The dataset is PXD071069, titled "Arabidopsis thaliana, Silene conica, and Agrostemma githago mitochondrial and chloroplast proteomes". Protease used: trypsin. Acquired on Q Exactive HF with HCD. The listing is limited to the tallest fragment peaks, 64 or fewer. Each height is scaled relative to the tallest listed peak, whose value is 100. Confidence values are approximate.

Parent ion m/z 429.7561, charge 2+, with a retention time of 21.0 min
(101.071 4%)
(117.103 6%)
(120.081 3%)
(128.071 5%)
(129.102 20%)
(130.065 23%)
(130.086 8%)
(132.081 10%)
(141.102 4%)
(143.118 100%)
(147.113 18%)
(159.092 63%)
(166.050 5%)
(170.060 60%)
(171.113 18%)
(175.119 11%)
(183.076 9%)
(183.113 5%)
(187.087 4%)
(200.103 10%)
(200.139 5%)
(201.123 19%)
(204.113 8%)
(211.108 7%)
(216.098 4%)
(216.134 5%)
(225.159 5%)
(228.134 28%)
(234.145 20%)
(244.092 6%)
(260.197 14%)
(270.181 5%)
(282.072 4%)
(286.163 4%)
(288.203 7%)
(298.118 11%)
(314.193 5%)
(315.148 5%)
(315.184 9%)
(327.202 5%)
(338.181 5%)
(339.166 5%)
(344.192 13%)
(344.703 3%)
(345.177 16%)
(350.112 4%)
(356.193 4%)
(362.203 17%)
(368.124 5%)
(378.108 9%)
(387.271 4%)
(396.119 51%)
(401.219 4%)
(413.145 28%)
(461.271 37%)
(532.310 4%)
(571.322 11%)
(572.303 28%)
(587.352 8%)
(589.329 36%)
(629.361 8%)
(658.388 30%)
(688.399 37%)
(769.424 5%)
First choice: GLVQVQSK (very high, 99%)
Mods: none
Formula: C37H67N11O12
Precursor mass error: +0.7 ppm
Share of listed intensity explained: 48%
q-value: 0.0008
Ions assigned:
147.113,y1+
234.145,y2+
362.203,y3+
461.271,y4+
589.329,y5+
688.399,y6+
344.703,y6++
171.113,b2+
270.181,b3+
129.102,y1-H2O+
130.086,y1-NH3+
216.134,y2-H2O+
344.192,y3-H2O+
345.177,y3-NH3+
571.322,y5-H2O+
572.303,y5-NH3+
286.163,y5-H2O++
143.118,a2+
200.139,int(VQ-CO)
216.098,int(QS)
228.134,int(VQ)
327.202,int(VQV)
356.193,int(QVQ)
101.071,Q immonium